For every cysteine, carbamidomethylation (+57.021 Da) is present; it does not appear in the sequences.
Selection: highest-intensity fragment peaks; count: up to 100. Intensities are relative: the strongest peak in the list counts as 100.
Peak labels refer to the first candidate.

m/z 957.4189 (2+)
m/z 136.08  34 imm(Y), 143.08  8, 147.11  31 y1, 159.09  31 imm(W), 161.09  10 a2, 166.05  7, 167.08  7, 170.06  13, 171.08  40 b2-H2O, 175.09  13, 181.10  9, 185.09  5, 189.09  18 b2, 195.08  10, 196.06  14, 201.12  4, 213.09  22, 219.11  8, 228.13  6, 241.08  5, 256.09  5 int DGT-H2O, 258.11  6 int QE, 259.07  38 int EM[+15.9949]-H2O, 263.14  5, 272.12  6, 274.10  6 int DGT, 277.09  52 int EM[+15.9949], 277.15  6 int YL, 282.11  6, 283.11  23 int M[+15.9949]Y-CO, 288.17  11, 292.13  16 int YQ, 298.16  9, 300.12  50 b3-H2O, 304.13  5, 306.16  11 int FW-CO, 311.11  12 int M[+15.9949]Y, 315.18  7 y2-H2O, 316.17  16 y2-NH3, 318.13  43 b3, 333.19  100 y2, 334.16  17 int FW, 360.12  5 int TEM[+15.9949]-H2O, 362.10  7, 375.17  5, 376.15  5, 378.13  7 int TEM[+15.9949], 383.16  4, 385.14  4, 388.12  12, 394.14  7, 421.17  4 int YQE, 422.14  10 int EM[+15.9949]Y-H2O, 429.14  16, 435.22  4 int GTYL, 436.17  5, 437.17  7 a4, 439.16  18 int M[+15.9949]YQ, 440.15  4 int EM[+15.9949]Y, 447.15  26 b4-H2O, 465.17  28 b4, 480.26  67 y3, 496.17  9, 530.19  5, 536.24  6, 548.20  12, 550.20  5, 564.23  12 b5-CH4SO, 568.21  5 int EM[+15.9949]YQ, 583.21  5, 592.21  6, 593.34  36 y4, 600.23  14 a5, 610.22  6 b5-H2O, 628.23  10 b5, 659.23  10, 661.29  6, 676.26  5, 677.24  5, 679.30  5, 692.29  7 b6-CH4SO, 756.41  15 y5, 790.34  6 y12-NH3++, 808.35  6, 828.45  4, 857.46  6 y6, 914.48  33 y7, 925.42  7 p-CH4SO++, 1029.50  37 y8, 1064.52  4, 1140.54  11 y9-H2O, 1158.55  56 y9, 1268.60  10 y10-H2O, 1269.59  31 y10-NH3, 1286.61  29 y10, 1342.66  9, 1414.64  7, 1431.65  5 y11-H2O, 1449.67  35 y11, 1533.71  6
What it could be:
- STEM[+15.9949]YQEDGTYLFWK 0.99
PTMs: oxidation on M4
Elemental formula: C87H120N18O29S
Theoretical neutral mass: 1912.8189 Da
Explained intensity: 76%
Cleavages seen: 13 of 14
Protein match: Enolase (eno, A3DBQ5)
Observed mass: 1912.823 Da
Stretches of unproven order: S1-T2

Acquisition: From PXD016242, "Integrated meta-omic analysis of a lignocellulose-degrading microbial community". Conditions of this sample: organism: SEM1b microbial consortium (Ruminiclostridium thermocellum, Coprothermobacter proteolyticus, Methanothermobacter thermautotrophicus and others); material: cells from culture; medium: spruce cellulose medium; time: 38 h. Digest: trypsin. Peptides were fragmented with HCD and the spectra were recorded on Q Exactive.